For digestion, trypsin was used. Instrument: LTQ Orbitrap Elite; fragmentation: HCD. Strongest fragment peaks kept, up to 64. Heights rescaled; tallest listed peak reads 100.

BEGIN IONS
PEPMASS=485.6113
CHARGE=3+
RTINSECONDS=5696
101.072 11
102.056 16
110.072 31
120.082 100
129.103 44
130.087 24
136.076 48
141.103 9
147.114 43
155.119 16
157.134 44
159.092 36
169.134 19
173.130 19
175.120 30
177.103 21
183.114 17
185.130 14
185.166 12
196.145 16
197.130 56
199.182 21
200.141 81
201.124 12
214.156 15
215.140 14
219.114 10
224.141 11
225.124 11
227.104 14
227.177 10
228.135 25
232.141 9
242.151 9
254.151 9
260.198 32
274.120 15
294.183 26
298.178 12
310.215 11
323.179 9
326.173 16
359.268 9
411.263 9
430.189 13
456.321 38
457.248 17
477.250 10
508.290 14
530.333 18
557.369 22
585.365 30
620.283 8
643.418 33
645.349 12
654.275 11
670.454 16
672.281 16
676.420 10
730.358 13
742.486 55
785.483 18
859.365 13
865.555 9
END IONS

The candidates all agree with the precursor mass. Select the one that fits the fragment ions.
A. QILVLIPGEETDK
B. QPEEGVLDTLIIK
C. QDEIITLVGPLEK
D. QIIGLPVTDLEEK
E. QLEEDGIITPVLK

The answer is E. Tally of matched b and y ions: 2 for A, 2 for B, 1 for C, 2 for D and 8 for E.

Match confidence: 99%
Fragment matches:
101.072	a1
102.056	Imm-E
129.103	y1-H2O
130.087	y1-NH3
147.114	y1
214.156	a2
224.141	b2-H2O
225.124	b2-NH3
242.151	b2
260.198	y2
359.268	y3
456.321	y4
557.369	y5
654.275	b6-H2O
670.454	y6
672.281	b6